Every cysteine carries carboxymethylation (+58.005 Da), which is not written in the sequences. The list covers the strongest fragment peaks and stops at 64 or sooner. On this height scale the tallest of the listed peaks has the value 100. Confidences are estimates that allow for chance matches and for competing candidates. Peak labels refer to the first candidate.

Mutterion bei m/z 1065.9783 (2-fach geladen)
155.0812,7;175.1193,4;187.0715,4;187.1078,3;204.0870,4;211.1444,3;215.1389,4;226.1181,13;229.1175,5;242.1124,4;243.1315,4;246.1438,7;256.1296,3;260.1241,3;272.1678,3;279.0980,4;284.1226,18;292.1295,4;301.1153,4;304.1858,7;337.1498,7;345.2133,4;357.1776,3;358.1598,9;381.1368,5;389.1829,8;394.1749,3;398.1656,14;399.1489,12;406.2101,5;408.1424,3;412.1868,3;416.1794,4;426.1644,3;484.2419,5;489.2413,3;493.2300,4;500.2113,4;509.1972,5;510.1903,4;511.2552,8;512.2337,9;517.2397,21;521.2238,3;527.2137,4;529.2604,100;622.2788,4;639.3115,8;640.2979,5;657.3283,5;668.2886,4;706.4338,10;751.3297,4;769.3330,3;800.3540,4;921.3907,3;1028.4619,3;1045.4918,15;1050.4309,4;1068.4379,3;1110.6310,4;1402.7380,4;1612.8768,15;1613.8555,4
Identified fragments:
- y2 +NL, 246.1438
- y5 +PGE, 529.2604
- y6 +Q, 657.3283
- y9 +PQY, 1045.4918
- b2 +LE, 243.1315
- b3 +D, 358.1598
- b4 +Y, 521.2238
- b5 +F, 668.2886
- b6 +T, 769.3330
- y2-NH3, 229.1175
- y3-H2O, 357.1776
- y5-H2O, 511.2552
- y5-NH3, 512.2337
- y6-H2O, 639.3115
- y6-NH3, 640.2979
- y9-NH3, 1028.4619
- b6-H2O, 751.3297
- b9-H2O, 1068.4379
- a2, 215.1389
- a4, 493.2300
- internal-PG, 155.0812
- internal-GE, 187.0715
- internal-PQ, 226.1181
- internal-DY, 279.0980
- internal-PGE, 284.1226
- internal-QY, 292.1295
- internal-GEN, 301.1153
- internal-PQY, 389.1829
- internal-YFT-H2O, 394.1749
- internal-PGEN, 398.1656
- internal-YFT, 412.1868
- internal-DYF, 426.1644
- internal-PQYQ, 517.2397
- internal-DYFT, 527.2137
Sequence: LEDYFTSTEPQYQPGENL, 0.99
Formula: C95H135N21O35
Explained intensity: 68%
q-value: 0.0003
Neutral mass: 2129.942 Da

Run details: The study's record names Callithrix jacchus and Mus musculus. Sample conditions: health: normal; time: adult; extract: postsynaptic density fraction. The proteins were cleaved with trypsin. MS2 spectra: HCD, acquired on Q Exactive HF-X.